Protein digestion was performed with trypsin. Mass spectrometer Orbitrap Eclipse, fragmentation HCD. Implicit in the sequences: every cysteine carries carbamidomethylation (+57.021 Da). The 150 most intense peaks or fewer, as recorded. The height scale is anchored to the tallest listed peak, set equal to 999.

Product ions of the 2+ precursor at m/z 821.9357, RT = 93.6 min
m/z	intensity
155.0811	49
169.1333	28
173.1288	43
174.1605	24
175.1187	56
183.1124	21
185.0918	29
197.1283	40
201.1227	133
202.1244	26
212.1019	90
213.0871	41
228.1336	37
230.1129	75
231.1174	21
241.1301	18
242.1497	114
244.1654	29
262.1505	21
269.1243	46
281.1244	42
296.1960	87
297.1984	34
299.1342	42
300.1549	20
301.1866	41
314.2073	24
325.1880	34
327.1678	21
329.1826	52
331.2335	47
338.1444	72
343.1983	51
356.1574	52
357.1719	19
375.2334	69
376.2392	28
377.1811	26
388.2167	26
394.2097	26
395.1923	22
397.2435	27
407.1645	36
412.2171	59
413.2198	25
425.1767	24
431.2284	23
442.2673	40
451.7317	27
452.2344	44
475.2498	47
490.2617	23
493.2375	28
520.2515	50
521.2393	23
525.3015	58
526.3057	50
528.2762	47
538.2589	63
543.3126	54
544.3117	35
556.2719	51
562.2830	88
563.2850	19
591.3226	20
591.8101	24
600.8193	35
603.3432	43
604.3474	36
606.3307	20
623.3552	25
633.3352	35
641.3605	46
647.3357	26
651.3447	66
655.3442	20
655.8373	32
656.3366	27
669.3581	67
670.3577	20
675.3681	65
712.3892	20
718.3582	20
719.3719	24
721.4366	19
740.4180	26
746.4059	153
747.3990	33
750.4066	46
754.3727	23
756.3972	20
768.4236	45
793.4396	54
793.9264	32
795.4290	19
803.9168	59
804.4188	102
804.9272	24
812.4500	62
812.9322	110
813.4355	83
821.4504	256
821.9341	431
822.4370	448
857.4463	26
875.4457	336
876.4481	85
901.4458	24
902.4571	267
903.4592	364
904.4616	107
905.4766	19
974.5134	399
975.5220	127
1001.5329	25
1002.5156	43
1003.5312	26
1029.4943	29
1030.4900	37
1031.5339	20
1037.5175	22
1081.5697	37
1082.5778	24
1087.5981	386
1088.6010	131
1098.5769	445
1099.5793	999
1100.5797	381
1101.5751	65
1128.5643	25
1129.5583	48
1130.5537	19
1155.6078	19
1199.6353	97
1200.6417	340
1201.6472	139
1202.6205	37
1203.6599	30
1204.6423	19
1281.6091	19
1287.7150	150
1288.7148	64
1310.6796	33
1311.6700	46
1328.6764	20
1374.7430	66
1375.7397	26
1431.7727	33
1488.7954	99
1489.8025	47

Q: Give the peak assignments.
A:
m/z 244.17: y2
m/z 301.19: y3
m/z 388.22: y4
m/z 475.25: y5
m/z 562.28: y6
m/z 675.37: y7
m/z 746.41: y8
m/z 875.45: y9
m/z 974.51: y10
m/z 1087.60: y11
m/z 1287.72: y13
m/z 1374.74: y14
m/z 1431.77: y15
m/z 1488.80: y16
m/z 155.08: b2
m/z 212.10: b3
m/z 269.12: b4
m/z 356.16: b5
m/z 556.27: b7
m/z 669.36: b8
m/z 768.42: b9
m/z 338.14: b5-H2O
m/z 425.18: b6-H2O
m/z 538.26: b7-H2O
m/z 651.34: b8-H2O
m/z 750.41: b9-H2O
m/z 241.13: a4
m/z 528.28: a7
m/z 641.36: a8
m/z 812.93: precursor-H2O²⁺
m/z 821.93: precursor²⁺
m/z 299.13: internal-PGGS
m/z 300.15: internal-VEA
m/z 563.29: y6 M+1
m/z 670.36: b8 M+1
m/z 813.44: precursor-H2O²⁺ M+1
m/z 822.44: precursor²⁺ M+1
m/z 876.45: y9 M+1
m/z 975.52: y10 M+1
m/z 1088.60: y11 M+1
m/z 1288.71: y13 M+1
m/z 1375.74: y14 M+1
m/z 1489.80: y16 M+1

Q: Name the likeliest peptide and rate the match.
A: GPGGSSLLVEALSSSGPK - near certain
Looks chimeric with: LSLQTPVPSDIDISR, charge 2, m/z 820.94; its peaks: y1 175.12, b2 201.12, y2 262.15, b3 314.21, y3 375.23, b4 442.27, y4 490.26, b5 543.31, y5 603.34, y8 902.46, y10 1098.58